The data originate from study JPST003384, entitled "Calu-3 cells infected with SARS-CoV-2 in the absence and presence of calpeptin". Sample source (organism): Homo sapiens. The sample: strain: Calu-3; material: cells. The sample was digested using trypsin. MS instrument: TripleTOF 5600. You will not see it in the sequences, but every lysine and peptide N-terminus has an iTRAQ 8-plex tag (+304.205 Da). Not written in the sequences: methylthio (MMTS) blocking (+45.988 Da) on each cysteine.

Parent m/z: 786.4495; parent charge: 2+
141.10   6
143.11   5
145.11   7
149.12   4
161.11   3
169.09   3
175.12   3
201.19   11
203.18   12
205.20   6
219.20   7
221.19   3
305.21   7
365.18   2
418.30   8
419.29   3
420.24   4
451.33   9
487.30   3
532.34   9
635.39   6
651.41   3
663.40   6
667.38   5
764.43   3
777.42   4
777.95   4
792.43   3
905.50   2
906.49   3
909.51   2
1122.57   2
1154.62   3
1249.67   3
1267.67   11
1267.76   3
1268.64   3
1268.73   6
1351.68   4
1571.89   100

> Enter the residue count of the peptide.
8 residues long.

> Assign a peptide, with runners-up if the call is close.
LNMELSEK
Conf.: 99%

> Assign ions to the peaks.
{"305.21": "cleaved tag", "418.30": "b1", "451.33": "y1", "532.34": "b2", "635.39": "a3", "667.38": "y3", "764.43": "a4", "777.95": "precursor-NH3²⁺", "792.43": "b4", "905.50": "b5", "909.51": "y5", "1154.62": "y7", "1571.89": "precursor"}